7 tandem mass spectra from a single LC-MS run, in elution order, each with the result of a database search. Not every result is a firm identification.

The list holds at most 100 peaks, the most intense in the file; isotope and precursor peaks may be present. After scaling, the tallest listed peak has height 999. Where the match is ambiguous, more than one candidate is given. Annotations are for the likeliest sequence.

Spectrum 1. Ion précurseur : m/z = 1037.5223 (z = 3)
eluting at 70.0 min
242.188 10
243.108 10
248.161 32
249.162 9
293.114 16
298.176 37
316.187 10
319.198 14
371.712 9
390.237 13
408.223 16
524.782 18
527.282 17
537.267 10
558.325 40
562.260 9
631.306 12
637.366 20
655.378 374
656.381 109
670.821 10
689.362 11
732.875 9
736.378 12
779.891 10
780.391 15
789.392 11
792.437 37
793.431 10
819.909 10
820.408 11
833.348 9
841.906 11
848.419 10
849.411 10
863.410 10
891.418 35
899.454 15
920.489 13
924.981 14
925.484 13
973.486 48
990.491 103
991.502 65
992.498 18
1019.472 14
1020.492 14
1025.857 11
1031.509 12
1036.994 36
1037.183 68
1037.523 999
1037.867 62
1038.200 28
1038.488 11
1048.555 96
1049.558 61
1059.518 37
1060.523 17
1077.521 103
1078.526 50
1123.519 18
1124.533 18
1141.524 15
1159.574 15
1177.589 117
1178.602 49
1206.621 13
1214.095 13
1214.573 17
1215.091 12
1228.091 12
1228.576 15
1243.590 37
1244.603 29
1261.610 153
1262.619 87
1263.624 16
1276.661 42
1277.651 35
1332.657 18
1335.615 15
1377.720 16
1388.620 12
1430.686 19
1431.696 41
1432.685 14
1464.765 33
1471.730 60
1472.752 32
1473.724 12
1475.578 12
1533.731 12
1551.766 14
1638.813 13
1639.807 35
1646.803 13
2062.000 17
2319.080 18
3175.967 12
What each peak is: y2 at 248.161, y3 at 319.198, y4 at 390.237, y6 at 558.325, y7 at 655.378, y8 at 792.437, y9 at 920.489, y11 at 1048.555, y11^2 at 524.782, y12 at 1177.589, y13 at 1276.661, y14 at 1377.720, y14^2 at 689.362, y15 at 1464.765, y15^2 at 732.875, y16 at 1551.766, y17 at 1638.813, y17^2 at 819.909, y19^2 at 924.981, y29^2 at 1473.724, b2 at 293.114, b7 at 891.418, b8 at 990.491, b9 at 1077.521, b11 at 1261.610, b11^2 at 631.306, b13 at 1471.730, b13^2 at 736.378, b14^2 at 779.891, b19 at 2062.000, b19^2 at 1031.509, b22^2 at 1159.574, b23^2 at 1228.091, b28^2 at 1431.696, y7-H2O at 637.366, b9-H2O at 1059.518, b11-H2O at 1243.590, b12-H2O^2 at 670.821, prec^3 at 1037.183, SPL internal at 298.176, PPAAA internal at 408.223, y2 13C at 249.162, y7 13C at 656.381, b14^2 13C at 780.391, y17^2 13C at 820.408, y19^2 13C at 925.484, b8 13C at 991.502, b8 13C2 at 992.498, prec^3 13C at 1037.523, prec^3 13C2 at 1037.867, prec^3 13C3 at 1038.200, y11 13C at 1049.558, b9-H2O 13C at 1060.523, b9 13C at 1078.526, y12 13C at 1178.602, b11-H2O 13C at 1244.603, b11 13C at 1262.619, b11 13C2 at 1263.624, y17 13C at 1639.807
ID: YEALREEVSPSPLSSSTVEGAQHPPAAATK at M+1 (0.99)

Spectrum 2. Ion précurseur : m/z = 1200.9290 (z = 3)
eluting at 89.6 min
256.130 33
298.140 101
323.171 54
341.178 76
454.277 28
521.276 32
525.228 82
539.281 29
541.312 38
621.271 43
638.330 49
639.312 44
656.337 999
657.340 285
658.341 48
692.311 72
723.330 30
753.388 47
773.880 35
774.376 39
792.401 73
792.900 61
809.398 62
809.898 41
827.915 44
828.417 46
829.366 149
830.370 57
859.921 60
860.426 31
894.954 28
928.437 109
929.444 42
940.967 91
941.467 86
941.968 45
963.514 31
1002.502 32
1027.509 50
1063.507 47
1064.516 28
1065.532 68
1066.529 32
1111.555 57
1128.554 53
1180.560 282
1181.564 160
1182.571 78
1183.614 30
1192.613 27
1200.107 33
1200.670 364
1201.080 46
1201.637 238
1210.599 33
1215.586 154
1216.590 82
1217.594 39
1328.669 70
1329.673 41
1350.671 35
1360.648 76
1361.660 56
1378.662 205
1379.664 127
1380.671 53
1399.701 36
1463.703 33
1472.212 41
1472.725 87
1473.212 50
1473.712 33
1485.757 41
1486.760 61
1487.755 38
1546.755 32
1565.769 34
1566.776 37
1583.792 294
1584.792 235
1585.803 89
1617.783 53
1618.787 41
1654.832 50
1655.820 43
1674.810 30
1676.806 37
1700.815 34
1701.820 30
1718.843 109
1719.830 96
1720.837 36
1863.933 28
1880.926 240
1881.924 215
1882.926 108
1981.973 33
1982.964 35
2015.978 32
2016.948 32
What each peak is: y5 at 621.271, y6 at 692.311, y7 at 829.366, y8 at 928.437, y9 at 1027.509, y10 at 1128.554, y11 at 1215.586, y12 at 1328.669, y13 at 1399.701, y15 at 1583.792, y15^2 at 792.401, y16 at 1654.832, y16^2 at 827.915, y18 at 1880.926, y18^2 at 940.967, y19 at 1981.973, y29^2 at 1472.212, b4 at 454.277, b5 at 541.312, b6 at 656.337, b7 at 753.388, b10 at 1065.532, b11 at 1180.560, b12^2 at 639.312, b13 at 1378.662, b15 at 1546.755, b15^2 at 773.880, b16 at 1617.783, b16^2 at 809.398, b17 at 1718.843, b17^2 at 859.921, b20 at 2015.978, y15-H2O at 1565.769, y15-NH3 at 1566.776, y29-NH3^2 at 1463.703, b6-H2O at 638.330, b13-H2O at 1360.648, b17-H2O at 1700.815, a13 at 1350.671, APS internal at 256.130, PEA internal at 298.140, PPSQD internal at 525.228, PTPAAT internal at 539.281, b6 13C at 657.340, b6 13C2 at 658.341, b15^2 13C at 774.376, y15^2 13C at 792.900, b16^2 13C at 809.898, y16^2 13C at 828.417, y7 13C at 830.370, b17^2 13C at 860.426, y8 13C at 929.444, y18^2 13C at 941.467, y18^2 13C2 at 941.968, b10 13C at 1066.529, b11 13C at 1181.564, b11 13C2 at 1182.571, y11 13C at 1216.590, y11 13C2 at 1217.594, y12 13C at 1329.673, b13-H2O 13C at 1361.660, b13 13C at 1379.664, b13 13C2 at 1380.671, y29^2 13C at 1472.725, y15 13C at 1584.792, y15 13C2 at 1585.803, b16 13C at 1618.787, b17-H2O 13C at 1701.820, y18 13C at 1881.924, y18 13C2 at 1882.926, y19 13C at 1982.964
ID: RSPLSDPPSQDPTPAATPEAPSAISTVVHATDEEK at M+2 (0.99)

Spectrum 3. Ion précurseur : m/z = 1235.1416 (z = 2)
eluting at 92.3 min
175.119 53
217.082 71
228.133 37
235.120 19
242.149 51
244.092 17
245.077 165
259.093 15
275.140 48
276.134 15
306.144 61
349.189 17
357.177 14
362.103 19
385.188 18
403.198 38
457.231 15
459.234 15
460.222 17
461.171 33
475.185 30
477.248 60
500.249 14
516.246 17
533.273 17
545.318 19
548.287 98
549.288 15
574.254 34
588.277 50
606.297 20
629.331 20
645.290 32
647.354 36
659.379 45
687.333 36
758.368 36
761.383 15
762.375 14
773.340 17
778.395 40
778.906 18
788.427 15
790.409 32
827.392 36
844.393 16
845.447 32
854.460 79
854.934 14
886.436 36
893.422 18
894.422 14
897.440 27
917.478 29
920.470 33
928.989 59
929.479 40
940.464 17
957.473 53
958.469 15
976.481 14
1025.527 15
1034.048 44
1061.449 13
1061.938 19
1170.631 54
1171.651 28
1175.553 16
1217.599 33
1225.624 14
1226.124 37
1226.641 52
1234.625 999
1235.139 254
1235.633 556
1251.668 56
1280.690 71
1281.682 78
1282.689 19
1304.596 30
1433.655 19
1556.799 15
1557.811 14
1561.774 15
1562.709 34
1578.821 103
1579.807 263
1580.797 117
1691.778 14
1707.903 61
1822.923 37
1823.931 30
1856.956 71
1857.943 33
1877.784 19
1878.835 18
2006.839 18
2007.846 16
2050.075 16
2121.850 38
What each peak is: y7 at 827.392, y8 at 940.464, y11 at 1251.668, y16 at 1856.956, y16^2 at 928.989, y18^2 at 1034.048, b2 at 275.140, b3 at 403.198, b4 at 500.249, b8 at 976.481, y16-NH3^2 at 920.470, y18-NH3 at 2050.075, y18-NH3^2 at 1025.527, b3-H2O at 385.188, prec-H2O^2 at 1226.124, prec-NH3^2 at 1226.641, prec^2 at 1235.139, prec^2 13C at 1235.633
ID: [Formyl]-VFQPLPHENKPLTLSSYQTNK (0.35)

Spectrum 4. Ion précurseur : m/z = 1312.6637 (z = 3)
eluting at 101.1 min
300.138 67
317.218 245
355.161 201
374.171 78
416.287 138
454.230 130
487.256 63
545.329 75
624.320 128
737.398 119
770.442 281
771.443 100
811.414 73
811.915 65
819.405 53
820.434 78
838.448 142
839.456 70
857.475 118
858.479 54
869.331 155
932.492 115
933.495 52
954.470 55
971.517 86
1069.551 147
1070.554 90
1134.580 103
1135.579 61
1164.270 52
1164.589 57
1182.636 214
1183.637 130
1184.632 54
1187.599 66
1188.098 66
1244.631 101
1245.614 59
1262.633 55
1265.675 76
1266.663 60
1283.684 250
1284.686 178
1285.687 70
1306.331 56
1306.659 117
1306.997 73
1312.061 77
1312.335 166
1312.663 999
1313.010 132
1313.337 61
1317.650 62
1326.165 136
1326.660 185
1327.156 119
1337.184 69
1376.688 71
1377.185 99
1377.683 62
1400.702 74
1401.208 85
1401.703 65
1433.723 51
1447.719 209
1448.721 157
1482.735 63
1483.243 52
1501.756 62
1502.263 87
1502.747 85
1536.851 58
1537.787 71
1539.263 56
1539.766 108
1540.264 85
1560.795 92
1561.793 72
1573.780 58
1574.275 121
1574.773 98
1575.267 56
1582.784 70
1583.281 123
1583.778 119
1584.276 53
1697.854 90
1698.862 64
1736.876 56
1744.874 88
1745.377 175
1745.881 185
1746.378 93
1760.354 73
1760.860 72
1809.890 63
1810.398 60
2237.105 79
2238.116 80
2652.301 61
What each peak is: y3 at 317.218, y4 at 416.287, y5 at 545.329, y7 at 770.442, y8 at 857.475, y9 at 971.517, y10 at 1134.580, y11 at 1262.633, y13 at 1447.719, y14 at 1560.795, y15 at 1697.854, y25^2 at 1326.165, y26^2 at 1376.688, y28^2 at 1501.756, y32^2 at 1744.874, b7 at 819.405, b8 at 932.492, b9 at 1069.551, b10 at 1182.636, b11 at 1283.684, b21 at 2237.105, b22^2 at 1187.599, b26^2 at 1400.702, b28^2 at 1539.263, b29^2 at 1582.784, y11-H2O at 1244.631, y11-NH3 at 1245.614, y25-NH3^2 at 1317.650, b3-H2O at 300.138, b11-H2O at 1265.675, b29-H2O^2 at 1573.780, b29-NH3^2 at 1574.275, prec-NH3^3 at 1306.331, PQE internal at 355.161, PEF internal at 374.171, PQEV internal at 454.230, PEFL internal at 487.256, PEFLHL internal at 737.398, y7 13C at 771.443, y8 13C at 858.479, b8 13C at 933.495, b9 13C at 1070.554, y10 13C at 1135.579, b10 13C at 1183.637, b10 13C2 at 1184.632, b22^2 13C at 1188.098, b11 13C at 1284.686, b11 13C2 at 1285.687, prec-NH3^3 13C at 1306.659, prec-NH3^3 13C2 at 1306.997, y25^2 13C at 1326.660, y25^2 13C2 at 1327.156, y26^2 13C at 1377.185, y26^2 13C2 at 1377.683, b26^2 13C at 1401.208, b26^2 13C2 at 1401.703, y13 13C at 1448.721, y28^2 13C at 1502.263, b28^2 13C at 1539.766, b28^2 13C2 at 1540.264, y14 13C at 1561.793, b29-NH3^2 13C at 1574.773, b29-NH3^2 13C2 at 1575.267, b29^2 13C at 1583.281, b29^2 13C2 at 1583.778, b29^2 13C3 at 1584.276, y15 13C at 1698.862, y32^2 13C at 1745.377, y32^2 13C2 at 1745.881, y32^2 13C3 at 1746.378, b21 13C at 2238.116
ID: VSMKPEFLHLTPGVQLETGGDHLGQQYNSPQEVIGK at M+2 (0.99)

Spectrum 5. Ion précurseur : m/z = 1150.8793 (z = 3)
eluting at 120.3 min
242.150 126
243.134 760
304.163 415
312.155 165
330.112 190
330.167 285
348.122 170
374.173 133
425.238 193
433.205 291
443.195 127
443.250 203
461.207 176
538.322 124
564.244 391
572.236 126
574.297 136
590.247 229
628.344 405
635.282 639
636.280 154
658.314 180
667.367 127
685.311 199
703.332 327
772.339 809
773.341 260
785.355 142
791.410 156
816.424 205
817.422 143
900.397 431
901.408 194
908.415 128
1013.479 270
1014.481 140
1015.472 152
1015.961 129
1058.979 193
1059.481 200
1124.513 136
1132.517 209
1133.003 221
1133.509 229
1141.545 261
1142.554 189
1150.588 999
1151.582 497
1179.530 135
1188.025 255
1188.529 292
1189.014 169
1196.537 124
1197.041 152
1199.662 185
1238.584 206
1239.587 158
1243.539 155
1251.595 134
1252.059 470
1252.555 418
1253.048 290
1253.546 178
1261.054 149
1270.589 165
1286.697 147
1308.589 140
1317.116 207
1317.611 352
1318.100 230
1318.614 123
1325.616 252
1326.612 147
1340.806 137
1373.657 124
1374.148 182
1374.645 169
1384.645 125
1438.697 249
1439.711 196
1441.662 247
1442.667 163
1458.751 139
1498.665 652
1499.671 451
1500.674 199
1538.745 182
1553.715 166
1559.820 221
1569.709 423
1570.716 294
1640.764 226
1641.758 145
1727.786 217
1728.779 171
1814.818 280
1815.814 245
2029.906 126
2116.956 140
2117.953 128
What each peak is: y2 at 304.163, y3 at 433.205, y4 at 564.244, y5 at 635.282, y6 at 772.339, y7 at 900.397, y8 at 1013.479, y9 at 1141.545, y10 at 1270.589, y11 at 1384.645, y12 at 1441.662, y13 at 1498.665, y14 at 1569.709, y14^2 at 785.355, y15 at 1640.764, y16 at 1727.786, y17 at 1814.818, y19 at 2029.906, y19^2 at 1015.472, y20 at 2116.956, y20^2 at 1058.979, y21^2 at 1132.517, y22^2 at 1196.537, y24^2 at 1317.116, y25^2 at 1373.657, b2 at 243.134, b3 at 374.173, b4 at 461.207, b5 at 590.247, b6 at 703.332, b7 at 816.424, y9-NH3 at 1124.513, y22-NH3^2 at 1188.025, y23-NH3^2 at 1252.059, y24-NH3^2 at 1308.589, b4-H2O at 443.195, b5-H2O at 572.236, b6-H2O at 685.311, LQ internal at 242.150, SEL-H2O internal at 312.155, EMS-H2O internal at 330.112, SEL internal at 330.167, EMS internal at 348.122, SELL internal at 443.250, y5 13C at 636.280, y6 13C at 773.341, b7 13C at 817.422, y7 13C at 901.408, y8 13C at 1014.481, y20^2 13C at 1059.481, y9 13C at 1142.554, y22-NH3^2 13C at 1188.529, y22^2 13C at 1197.041, y23-NH3^2 13C at 1252.555, y23-NH3^2 13C2 at 1253.048, y23-NH3^2 13C3 at 1253.546, y24^2 13C at 1317.611, y25^2 13C at 1374.148, y25^2 13C2 at 1374.645, y12 13C at 1442.667, y13 13C at 1499.671, y13 13C2 at 1500.674, y14 13C at 1570.716, y15 13C at 1641.758, y16 13C at 1728.779, y17 13C at 1815.814, y20 13C at 2117.953
ID: LEMSELLLQQFSSQSSAAGGNEQLQHAMEER at M+2 (0.99)

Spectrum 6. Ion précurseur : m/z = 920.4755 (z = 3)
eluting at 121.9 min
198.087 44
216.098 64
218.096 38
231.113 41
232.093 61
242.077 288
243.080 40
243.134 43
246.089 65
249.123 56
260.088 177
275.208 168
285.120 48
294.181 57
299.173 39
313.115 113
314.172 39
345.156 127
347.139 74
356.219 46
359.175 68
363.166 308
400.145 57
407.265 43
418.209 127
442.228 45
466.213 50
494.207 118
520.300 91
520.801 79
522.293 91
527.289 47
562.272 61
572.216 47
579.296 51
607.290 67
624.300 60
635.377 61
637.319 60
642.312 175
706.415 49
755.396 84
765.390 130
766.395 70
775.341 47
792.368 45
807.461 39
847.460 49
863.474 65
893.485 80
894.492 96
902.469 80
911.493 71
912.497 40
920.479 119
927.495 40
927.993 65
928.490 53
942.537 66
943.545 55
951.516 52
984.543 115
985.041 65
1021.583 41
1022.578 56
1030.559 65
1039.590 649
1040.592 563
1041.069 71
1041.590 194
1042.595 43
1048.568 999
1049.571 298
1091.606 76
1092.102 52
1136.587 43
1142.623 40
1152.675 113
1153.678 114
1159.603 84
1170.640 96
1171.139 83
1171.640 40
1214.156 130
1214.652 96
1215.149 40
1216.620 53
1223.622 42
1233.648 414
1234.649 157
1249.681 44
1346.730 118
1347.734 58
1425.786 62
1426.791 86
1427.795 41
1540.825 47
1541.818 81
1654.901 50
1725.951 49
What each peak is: none
ID: no peptide assigned

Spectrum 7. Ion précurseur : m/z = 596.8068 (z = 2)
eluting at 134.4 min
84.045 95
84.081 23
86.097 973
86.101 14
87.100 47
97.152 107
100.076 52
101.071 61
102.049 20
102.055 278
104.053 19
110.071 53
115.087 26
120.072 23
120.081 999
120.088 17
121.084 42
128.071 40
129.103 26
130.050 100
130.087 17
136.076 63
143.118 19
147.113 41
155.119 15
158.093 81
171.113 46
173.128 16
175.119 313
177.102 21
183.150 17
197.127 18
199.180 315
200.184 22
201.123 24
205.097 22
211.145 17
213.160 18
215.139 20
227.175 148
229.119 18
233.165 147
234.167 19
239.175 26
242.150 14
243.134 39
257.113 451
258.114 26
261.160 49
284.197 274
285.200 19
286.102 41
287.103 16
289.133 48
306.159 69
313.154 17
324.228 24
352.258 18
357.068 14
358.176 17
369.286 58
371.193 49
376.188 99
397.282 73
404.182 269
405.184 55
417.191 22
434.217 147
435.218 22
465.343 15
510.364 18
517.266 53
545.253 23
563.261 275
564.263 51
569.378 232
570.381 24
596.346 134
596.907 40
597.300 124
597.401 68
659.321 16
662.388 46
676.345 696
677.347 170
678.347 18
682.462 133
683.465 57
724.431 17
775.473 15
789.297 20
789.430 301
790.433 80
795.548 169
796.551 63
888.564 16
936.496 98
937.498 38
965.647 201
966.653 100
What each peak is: y1 at 175.119, y2 at 306.159, y3 at 434.217, y4 at 563.261, y5 at 676.345, y6 at 789.430, y7 at 936.496, b1 at 128.071, b2 at 257.113, b3 at 404.182, b4 at 517.266, y1-NH3 at 158.093, y2-NH3 at 289.133, y3-NH3 at 417.191, y4-H2O at 545.253, y5-NH3 at 659.321, a1 at 100.076, a2 at 229.119, a3 at 376.188, IL-CO internal at 199.180, LE-CO internal at 215.139, IL internal at 227.175, FI-CO internal at 233.165, LE internal at 243.134, FI internal at 261.160, LEQ internal at 371.193, immonium E-H2O at 84.045, immonium L/I at 86.097, immonium Q at 101.071, immonium E at 102.055, immonium M at 104.053, immonium F at 120.081, immonium L/I 13C at 87.100, immonium F 13C at 121.084, IL-CO internal 13C at 200.184, FI-CO internal 13C at 234.167, b2 13C at 258.114, b3 13C at 405.184, y3 13C at 435.218, y4 13C at 564.263, y5 13C at 677.347, y5 13C2 at 678.347, y6 13C at 790.433, y7 13C at 937.498
ID: [Formyl]-VEFILEQMR (0.85)

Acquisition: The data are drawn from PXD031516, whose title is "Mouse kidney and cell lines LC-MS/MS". Origin (species): Mus musculus. enzyme=trypsin. Peptides were fragmented with HCD.